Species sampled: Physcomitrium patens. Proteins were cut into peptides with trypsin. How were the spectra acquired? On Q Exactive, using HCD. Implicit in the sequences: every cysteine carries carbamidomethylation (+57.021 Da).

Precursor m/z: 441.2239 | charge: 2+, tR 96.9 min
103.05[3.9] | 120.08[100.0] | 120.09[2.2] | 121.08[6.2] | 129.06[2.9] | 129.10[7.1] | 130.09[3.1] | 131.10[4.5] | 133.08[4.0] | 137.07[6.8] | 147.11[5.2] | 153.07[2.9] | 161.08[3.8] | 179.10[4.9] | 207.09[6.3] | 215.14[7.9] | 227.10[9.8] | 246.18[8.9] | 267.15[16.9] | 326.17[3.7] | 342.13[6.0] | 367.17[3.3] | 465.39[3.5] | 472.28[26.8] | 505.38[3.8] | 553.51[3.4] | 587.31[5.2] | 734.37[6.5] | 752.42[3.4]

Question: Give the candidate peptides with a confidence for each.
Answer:
1. FFDPEVK | 99%

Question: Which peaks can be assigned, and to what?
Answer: [(120.08, "imm F"), (129.10, "y1-H2O"), (130.09, "y1-NH3"), (147.11, "y1"), (227.10, "int PE"), (246.18, "y2"), (267.15, "a2"), (326.17, "int PEV"), (342.13, "int DPE"), (472.28, "y4"), (587.31, "y5"), (734.37, "y6")]

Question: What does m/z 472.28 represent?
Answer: That peak, m/z 472.28, is y4: the last 4 residues (PEVK), charge 1+.